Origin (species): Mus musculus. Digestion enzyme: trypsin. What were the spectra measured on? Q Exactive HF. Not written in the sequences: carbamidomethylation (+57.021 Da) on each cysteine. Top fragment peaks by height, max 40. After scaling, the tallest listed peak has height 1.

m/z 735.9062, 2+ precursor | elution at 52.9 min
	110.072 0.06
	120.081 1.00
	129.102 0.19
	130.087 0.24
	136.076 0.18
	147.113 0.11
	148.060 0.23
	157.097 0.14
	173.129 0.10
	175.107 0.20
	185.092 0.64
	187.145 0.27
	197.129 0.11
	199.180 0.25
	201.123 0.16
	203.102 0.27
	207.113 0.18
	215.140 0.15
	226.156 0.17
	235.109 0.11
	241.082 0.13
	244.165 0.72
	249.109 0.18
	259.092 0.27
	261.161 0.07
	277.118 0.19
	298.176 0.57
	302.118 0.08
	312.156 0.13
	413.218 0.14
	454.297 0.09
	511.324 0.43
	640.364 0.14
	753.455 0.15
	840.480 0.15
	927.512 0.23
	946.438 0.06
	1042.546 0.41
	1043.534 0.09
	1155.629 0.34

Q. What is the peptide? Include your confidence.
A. TTLLDSSLEGPLPK
Match confidence: near certain, 99%

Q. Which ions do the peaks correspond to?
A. y1-H2O 129.102, y1-NH3 130.087, y1 147.113, int(SL-CO) 173.129, a2 175.107, b2-H2O 185.092, int(TL-CO) 187.145, int(TL-H2O) 197.129, int(SL) 201.123, b2 203.102, int(TL) 215.140, y2-H2O 226.156, y2 244.165, b3-H2O 298.176, y4 454.297, y5 511.324, y6 640.364, y7 753.455, y8 840.480, y9 927.512, y10 1042.546, y11 1155.629

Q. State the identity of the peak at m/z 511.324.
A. Identity of m/z 511.324: y5 - the last 5 residues (GPLPK), charge 1+.

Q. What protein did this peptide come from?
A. Symplekin (Sympk, Q80X82), residues 1233 to 1246.